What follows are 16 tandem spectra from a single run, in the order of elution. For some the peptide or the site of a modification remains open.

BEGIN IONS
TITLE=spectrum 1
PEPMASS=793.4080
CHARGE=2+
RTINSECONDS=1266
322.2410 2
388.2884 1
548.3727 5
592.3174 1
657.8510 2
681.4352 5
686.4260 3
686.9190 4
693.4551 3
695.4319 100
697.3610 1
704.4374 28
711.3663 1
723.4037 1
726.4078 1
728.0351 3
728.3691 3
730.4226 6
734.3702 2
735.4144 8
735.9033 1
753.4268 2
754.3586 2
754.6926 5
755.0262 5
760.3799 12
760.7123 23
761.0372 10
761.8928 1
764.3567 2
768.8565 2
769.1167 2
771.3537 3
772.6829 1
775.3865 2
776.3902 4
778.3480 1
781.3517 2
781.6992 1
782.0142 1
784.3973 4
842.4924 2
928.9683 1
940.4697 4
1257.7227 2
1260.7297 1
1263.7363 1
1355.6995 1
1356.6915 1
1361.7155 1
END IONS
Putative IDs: unassigned

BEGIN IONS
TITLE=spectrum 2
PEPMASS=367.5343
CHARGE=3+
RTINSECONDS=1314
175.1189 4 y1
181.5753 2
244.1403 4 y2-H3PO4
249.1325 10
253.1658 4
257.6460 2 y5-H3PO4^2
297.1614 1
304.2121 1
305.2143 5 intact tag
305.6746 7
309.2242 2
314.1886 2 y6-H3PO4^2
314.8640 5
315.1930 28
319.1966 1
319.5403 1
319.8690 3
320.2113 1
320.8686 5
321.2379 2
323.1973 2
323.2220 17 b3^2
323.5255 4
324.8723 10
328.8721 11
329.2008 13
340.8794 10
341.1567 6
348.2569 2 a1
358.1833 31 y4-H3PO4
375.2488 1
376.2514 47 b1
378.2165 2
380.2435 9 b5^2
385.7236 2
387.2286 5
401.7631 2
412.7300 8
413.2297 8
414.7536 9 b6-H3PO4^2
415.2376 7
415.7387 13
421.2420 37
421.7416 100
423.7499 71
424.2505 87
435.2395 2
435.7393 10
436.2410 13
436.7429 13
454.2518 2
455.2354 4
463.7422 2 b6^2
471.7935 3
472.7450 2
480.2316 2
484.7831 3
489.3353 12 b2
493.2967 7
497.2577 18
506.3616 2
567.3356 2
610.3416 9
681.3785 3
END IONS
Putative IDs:
- [TMTpro]-ALRGGS[Phospho]R [65%]

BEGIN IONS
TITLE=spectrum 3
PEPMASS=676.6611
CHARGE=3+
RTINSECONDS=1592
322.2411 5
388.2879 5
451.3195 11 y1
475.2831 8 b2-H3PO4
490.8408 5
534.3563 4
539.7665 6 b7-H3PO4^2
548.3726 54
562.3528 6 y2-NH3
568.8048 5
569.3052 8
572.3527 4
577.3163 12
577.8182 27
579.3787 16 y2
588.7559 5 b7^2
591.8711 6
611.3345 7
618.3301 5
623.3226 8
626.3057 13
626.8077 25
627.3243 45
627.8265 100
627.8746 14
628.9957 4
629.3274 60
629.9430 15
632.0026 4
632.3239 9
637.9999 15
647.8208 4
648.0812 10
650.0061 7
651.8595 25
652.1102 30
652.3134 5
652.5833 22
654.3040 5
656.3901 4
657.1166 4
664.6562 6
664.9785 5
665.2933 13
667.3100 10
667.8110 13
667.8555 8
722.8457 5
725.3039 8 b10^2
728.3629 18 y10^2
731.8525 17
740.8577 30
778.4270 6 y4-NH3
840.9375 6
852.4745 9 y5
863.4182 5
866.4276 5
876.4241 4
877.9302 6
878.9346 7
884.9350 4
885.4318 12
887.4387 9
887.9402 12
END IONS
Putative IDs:
- [TMTpro]-TS[Phospho]SRC[Carbamidomethyl]AEGTDQK[TMTpro] [45%]
- [TMTpro]-TSS[Phospho]RC[Carbamidomethyl]AEGTDQK[TMTpro] [5%]
- [TMTpro]-T[Phospho]SSRC[Carbamidomethyl]AEGTDQK[TMTpro] [5%]
Positional isomers that this scan does not fully resolve.

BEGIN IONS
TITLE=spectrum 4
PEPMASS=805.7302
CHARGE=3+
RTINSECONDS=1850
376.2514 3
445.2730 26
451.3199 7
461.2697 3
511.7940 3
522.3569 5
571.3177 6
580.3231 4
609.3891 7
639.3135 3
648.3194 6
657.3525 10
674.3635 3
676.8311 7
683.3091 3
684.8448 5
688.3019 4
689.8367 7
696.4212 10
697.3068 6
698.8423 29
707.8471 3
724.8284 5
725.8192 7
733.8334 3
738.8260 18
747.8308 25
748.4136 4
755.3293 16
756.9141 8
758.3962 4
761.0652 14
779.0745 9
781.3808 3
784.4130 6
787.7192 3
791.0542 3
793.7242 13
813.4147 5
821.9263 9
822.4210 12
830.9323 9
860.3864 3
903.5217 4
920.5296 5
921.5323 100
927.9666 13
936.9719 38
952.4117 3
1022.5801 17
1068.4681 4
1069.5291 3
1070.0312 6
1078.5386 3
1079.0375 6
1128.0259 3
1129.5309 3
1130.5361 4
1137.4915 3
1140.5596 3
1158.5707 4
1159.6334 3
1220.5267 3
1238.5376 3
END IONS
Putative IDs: not identified

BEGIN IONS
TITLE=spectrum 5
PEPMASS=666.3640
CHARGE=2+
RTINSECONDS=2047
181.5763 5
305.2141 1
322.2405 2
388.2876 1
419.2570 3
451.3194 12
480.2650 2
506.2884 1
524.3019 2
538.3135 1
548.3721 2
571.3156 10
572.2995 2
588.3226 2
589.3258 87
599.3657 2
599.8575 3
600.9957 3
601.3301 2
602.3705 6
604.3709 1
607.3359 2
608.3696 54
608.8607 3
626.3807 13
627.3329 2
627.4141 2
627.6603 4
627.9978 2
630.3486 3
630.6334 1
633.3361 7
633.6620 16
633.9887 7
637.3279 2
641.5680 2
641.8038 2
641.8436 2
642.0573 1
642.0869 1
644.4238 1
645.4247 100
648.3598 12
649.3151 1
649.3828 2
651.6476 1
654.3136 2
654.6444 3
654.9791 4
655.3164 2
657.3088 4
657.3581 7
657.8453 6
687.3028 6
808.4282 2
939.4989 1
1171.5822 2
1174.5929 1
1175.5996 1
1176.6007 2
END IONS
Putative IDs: unidentified

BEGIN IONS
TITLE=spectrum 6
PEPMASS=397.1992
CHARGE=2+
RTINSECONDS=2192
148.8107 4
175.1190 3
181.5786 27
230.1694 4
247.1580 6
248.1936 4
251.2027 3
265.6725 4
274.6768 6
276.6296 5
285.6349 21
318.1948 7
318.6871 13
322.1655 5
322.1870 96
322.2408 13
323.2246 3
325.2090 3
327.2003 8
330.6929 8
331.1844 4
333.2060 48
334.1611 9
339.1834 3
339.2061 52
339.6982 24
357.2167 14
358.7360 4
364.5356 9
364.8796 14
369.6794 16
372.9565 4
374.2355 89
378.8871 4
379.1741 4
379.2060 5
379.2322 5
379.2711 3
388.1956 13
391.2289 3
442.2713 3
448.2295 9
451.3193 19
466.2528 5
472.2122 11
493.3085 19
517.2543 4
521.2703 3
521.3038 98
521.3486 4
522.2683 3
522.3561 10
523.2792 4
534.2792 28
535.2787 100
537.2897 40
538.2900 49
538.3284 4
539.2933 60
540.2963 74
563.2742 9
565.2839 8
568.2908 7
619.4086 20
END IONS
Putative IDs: no confident match

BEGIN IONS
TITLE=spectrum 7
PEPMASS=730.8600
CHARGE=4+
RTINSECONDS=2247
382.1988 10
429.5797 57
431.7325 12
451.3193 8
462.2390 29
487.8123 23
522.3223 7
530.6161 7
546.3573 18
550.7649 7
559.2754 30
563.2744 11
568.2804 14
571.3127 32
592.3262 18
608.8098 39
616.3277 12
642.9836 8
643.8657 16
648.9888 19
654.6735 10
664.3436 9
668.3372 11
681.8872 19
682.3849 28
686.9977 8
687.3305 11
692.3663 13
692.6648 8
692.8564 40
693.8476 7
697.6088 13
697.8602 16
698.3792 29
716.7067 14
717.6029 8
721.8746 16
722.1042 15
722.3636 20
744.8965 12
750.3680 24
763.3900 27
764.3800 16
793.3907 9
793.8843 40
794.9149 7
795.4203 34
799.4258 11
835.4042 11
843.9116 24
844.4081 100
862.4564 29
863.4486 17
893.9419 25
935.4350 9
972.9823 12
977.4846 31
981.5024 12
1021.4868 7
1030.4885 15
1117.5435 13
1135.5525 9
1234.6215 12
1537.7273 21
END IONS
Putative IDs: no confident match

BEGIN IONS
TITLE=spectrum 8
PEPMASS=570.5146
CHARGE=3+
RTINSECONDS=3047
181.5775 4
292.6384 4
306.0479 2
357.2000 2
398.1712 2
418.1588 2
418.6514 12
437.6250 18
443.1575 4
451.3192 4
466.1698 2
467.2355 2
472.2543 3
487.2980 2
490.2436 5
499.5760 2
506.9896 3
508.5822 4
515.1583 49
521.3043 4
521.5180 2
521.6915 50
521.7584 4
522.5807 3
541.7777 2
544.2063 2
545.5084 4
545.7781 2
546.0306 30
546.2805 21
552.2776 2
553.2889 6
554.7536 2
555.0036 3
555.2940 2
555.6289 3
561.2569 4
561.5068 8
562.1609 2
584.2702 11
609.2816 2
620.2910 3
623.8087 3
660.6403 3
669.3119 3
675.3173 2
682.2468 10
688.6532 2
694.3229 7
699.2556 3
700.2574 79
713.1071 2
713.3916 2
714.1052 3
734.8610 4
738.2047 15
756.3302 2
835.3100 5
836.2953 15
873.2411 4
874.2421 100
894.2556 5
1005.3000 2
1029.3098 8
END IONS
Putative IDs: no confident match

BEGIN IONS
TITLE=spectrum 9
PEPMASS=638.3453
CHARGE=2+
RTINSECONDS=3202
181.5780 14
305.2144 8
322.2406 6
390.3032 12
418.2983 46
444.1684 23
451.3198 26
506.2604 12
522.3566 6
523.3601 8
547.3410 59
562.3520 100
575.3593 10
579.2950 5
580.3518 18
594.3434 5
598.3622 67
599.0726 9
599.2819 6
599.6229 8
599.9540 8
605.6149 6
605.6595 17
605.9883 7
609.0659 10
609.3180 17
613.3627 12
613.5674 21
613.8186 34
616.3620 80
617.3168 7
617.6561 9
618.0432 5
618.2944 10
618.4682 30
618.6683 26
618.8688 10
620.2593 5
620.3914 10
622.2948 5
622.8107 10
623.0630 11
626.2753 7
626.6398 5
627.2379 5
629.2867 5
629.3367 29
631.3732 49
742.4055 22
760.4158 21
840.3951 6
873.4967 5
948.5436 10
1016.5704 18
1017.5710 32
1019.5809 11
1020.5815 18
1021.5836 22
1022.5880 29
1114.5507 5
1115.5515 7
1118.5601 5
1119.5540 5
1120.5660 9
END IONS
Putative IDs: none found

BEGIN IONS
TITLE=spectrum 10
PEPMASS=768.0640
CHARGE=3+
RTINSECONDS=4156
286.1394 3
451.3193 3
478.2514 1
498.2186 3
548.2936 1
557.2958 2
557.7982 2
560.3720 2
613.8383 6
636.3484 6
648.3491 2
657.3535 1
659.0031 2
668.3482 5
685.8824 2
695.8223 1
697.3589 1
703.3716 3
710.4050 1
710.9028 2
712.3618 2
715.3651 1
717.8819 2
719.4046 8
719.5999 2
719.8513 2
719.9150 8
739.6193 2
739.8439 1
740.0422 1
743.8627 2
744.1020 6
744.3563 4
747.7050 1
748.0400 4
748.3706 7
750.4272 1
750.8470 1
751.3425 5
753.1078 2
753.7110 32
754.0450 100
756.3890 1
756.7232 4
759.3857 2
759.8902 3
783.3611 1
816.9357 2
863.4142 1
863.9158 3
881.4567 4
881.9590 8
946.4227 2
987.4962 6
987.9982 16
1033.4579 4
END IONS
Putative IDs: no confident match

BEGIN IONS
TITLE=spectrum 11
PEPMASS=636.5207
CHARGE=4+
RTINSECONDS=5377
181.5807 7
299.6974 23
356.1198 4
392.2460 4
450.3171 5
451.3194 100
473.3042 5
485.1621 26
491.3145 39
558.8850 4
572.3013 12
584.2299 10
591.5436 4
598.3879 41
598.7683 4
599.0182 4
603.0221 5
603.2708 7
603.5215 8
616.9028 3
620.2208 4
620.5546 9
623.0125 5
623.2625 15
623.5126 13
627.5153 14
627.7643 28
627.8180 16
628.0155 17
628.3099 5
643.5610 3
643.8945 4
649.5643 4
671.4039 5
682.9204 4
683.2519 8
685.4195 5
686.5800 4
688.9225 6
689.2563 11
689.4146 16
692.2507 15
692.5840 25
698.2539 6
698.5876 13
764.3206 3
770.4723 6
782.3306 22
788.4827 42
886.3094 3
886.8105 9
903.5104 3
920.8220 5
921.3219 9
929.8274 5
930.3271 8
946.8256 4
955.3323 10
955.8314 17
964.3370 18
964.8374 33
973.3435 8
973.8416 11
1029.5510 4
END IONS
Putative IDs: unidentified

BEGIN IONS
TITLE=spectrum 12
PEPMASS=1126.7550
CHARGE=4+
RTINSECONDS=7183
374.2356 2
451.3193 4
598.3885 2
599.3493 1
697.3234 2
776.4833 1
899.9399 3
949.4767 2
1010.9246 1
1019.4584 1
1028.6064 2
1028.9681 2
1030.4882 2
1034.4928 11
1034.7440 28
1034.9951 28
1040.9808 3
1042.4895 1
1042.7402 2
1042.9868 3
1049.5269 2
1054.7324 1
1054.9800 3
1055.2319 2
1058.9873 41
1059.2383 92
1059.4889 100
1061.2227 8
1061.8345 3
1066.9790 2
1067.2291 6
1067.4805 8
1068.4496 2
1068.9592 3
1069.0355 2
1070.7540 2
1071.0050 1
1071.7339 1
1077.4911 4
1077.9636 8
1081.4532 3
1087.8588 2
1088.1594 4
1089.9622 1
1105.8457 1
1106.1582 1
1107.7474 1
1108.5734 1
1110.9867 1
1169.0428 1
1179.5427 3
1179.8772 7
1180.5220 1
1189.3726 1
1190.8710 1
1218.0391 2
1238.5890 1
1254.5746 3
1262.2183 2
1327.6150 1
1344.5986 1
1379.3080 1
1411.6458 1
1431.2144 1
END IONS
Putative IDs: unassigned

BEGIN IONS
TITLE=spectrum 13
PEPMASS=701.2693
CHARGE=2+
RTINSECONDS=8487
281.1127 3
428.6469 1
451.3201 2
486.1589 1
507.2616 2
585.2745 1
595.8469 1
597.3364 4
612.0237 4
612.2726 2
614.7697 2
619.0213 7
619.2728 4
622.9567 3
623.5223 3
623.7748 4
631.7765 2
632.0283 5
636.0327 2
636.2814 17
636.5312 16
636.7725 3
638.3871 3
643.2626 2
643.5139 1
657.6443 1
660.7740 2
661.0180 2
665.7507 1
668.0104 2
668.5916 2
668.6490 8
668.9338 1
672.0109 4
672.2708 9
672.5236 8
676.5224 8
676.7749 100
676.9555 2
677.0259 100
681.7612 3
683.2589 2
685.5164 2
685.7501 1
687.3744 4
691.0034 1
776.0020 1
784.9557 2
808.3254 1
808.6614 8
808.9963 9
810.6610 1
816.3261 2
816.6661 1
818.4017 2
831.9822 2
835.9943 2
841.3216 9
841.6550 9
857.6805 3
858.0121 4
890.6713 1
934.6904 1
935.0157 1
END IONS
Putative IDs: unassigned

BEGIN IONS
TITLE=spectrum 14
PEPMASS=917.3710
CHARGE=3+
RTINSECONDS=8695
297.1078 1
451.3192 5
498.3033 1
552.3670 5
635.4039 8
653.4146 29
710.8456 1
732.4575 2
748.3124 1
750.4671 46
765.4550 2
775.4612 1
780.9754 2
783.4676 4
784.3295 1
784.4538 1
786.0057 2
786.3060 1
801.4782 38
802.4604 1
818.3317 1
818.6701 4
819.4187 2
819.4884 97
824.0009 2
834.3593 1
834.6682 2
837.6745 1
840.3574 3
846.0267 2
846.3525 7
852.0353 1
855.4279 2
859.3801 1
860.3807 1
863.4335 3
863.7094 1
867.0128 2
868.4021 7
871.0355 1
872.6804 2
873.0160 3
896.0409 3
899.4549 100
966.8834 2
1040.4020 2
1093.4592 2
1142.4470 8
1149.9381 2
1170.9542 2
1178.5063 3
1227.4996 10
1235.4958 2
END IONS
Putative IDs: none found

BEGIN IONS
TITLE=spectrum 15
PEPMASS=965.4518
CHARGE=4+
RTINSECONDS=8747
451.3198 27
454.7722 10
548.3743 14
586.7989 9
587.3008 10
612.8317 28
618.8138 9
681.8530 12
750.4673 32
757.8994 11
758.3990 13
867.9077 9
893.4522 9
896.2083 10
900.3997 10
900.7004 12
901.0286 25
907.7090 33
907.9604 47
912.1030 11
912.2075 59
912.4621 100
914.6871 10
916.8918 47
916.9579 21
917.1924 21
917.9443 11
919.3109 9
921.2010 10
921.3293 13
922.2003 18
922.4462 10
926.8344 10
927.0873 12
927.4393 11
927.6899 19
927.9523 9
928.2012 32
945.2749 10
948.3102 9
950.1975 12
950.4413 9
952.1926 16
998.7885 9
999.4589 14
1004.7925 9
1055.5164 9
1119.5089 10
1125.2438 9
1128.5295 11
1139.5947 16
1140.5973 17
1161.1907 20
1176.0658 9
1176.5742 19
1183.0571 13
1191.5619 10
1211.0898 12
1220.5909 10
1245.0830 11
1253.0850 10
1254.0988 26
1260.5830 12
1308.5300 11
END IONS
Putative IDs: no reliable match

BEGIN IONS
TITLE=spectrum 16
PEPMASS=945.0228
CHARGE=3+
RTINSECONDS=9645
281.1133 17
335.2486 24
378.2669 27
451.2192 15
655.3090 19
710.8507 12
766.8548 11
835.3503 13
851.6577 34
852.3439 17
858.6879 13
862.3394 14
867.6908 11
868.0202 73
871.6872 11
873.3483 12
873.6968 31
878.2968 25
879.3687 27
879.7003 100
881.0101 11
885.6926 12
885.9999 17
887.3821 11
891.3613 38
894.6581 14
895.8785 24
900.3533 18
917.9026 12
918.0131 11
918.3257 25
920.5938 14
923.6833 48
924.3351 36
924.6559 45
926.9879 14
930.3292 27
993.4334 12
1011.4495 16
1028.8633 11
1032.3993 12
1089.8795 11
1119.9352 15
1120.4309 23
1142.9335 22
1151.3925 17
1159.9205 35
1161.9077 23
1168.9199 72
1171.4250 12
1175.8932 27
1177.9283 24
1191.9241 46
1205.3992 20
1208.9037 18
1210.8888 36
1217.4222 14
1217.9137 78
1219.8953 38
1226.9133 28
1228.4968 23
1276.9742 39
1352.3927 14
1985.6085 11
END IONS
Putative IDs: unknown

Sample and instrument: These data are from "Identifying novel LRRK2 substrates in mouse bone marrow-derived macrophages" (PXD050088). Species sampled: Mus musculus. The study asks how the Parkinson's disease-linked LRRK2 G2019S variant, and a kinase-dead D1994A mutant, change LRRK2 substrate phosphorylation in mouse bone marrow-derived macrophages after lysosomal damage. Wild-type and mutant macrophages, untreated or treated with LLOMe, were compared by TMTpro 16-plex proteomics and phosphoproteomics with four replicates per condition. Experimental condition: material: bone marrow-derived macrophages. Proteins were subjected to digestion with trypsin. The instrument was Orbitrap Eclipse, and the fragmentation method was CID.